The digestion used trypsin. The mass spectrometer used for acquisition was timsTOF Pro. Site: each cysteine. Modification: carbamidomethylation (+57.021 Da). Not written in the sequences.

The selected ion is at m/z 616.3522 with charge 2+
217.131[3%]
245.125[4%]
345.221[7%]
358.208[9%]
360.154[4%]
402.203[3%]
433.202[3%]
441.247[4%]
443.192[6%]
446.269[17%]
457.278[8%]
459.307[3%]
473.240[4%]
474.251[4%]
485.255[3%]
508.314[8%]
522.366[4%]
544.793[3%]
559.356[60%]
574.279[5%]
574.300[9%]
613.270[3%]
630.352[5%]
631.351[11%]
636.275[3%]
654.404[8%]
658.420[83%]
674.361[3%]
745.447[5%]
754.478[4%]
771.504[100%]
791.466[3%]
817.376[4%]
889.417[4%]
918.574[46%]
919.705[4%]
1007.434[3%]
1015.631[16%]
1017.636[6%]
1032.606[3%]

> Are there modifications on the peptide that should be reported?
Nope.

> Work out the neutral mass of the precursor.
The expression (m/z − 1.00728) × 2 evaluates to 1230.690 Da.

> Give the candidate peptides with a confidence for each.
TDPFLVLTLGR
How sure: secure

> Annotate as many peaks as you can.
217.13 = internal-PF-CO | 245.13 = internal-PF | 345.22 = y3 | 358.21 = internal-PFL | 360.15 = internal-DPF | 443.19 = b4-H2O | 446.27 = y4 | 457.28 = internal-PFLV | 508.31 = y9++ | 559.36 = y5 | 574.28 = b5 | 658.42 = y6 | 754.48 = y7-NH3 | 771.50 = y7 | 918.57 = y8 | 1015.63 = y9

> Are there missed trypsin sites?
None present.

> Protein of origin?
Zona pellucida sperm-binding protein 4 (LOC116062580, A0A8D0AUX1, Sander lucioperca), residues 352 to 362.